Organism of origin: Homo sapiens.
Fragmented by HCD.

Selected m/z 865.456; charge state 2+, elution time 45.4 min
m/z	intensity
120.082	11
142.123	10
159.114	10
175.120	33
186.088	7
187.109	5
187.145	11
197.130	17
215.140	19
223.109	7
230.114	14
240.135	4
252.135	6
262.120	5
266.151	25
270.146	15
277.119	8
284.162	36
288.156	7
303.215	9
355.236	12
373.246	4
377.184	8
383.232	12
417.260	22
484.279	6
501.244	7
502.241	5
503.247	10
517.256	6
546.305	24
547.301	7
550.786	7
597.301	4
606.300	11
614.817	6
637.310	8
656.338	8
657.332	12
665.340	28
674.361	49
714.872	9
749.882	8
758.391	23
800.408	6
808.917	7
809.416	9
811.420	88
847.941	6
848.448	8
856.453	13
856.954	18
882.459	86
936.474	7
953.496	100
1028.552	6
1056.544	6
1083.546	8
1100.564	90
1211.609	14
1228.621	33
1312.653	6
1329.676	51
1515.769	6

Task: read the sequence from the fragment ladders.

Converting the precursor at m/z 865.456 (2+) to neutral mass gives 1728.897 Da.

The y ladder begins at 19.018 (water plus a proton) and is read from the C-terminus:
y1 175.120: +156.102 = R
y2 303.215: +128.095 = K
y3 417.260: +114.045 = N
y4 546.305: +129.045 = E
y5 674.361: +128.056 = Q
y6 811.420: +137.059 = H
y7 882.459: +71.039 = A
y8 953.496: +71.037 = A
y9 1100.564: +147.068 = F
y10 1228.621: +128.057 = Q
y11 1329.676: +101.055 = T
y(n) 1515.769: +186.093 = a gap (could be W, or S + V, in either order)
How far from the last y ion to MH+? 214.14 = a gap (could be L/I + T, in either order)

b series, read from the N-terminus, starting from a proton (1.007):
b2 215.140: +214.133 = a gap (could be L/I + T, in either order)
b(n) 848.448: +633.308 = an unread stretch
b(n) 1056.544: +208.096 = a gap (could be A + H, in either order)

These singly charged ions give only part of the sequence: (214.133 Da)(186.093 Da)TQFAAHQENKR.

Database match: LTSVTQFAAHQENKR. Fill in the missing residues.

Gap 214.133 -> LT (214.132)
Gap 186.093 -> SV (186.100)
The whole peptide comes to 1728.891 Da, against 1728.897 measured.

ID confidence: near certain
Ions assigned:
120.082	Imm-F
159.114	int SV-CO
175.120	y1
187.109	int SV
187.145	a2
197.130	b2-H2O
215.140	b2
230.114	int TQ
270.146	int TSV-H2O
284.162	b3-H2O
288.156	int TSV
303.215	y2
377.184	int TQF
383.232	b4-H2O
417.260	y3
484.279	b5-H2O
546.305	y4
550.786	y9²⁺
606.300	y10-NH3²⁺
614.817	y10²⁺
657.332	b12²⁺
665.340	y11²⁺
674.361	y5
714.872	y12²⁺
749.882	y13-NH3²⁺
758.391	y13²⁺
800.408	y14-NH3²⁺
808.917	y14²⁺
809.416	y14²⁺ 13C
811.420	y6
848.448	b8
856.453	parent-H2O²⁺
856.954	parent-H2O²⁺ 13C
882.459	y7
936.474	y8-NH3
953.496	y8
1028.552	a10
1056.544	b10
1083.546	y9-NH3
1100.564	y9
1228.621	y10
1312.653	y11-NH3
1329.676	y11
1515.769	y13